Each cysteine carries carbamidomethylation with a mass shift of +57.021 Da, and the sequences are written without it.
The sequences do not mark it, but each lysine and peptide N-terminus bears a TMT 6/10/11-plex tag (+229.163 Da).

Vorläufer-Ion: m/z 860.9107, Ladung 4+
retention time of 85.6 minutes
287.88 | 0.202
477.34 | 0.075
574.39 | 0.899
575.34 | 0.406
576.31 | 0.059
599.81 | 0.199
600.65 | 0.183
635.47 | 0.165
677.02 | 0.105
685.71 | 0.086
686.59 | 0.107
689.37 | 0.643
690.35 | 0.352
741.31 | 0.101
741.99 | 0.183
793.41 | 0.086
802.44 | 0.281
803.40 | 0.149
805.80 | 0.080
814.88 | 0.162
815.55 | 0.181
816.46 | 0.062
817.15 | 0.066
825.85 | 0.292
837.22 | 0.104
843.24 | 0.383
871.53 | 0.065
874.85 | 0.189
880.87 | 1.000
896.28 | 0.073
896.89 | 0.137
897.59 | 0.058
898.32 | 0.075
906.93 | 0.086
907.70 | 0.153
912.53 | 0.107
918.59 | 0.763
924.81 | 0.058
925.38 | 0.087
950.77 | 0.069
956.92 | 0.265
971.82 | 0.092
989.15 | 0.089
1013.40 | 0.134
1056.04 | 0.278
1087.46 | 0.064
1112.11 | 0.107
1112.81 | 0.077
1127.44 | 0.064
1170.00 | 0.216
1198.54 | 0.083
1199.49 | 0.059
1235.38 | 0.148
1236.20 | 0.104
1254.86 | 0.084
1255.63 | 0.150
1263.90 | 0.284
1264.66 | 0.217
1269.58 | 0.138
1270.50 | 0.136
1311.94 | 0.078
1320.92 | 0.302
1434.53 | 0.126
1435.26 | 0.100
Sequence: GGDGNYGYNAATEEYGNM[+15.9949]IDMGILDPTK
Confidence: moderate
Lower-ranked matches: GGDGNYGYNAATEEYGNMIDM[+15.9949]GILDPTK (very low)
Localization is not certain.
Protein: Chaperonin GroEL (groEL, P0A6F7)
What each peak is (best match):
477.34,y2
574.39,y3
287.88,y3++
689.37,y4
802.44,y5
906.93,y14++
971.82,y15++
793.41,b6
1013.40,b8
1127.44,b9
1198.54,b10
1269.58,b11
635.47,b11++
814.88,b14++
896.89,b15++
925.38,b16++
1112.11,b19++
1235.38,b21++
1263.90,b22++
1434.53,b25++
897.59,y6-H2O
805.80,b14-H2O++
575.34,y3 13C
690.35,y4 13C
803.40,y5 13C
1199.49,b10 13C
1270.50,b11 13C

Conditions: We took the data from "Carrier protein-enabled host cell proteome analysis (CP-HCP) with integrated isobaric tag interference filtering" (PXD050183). Sample origin: Escherichia coli. Conditions of this sample: strain: DH5-alpha; material: cell lysate digest; medium: LB broth. Protease: trypsin. Data were collected with CID fragmentation on Orbitrap Fusion. MS2 resolution: low (0.5 m/z tolerance).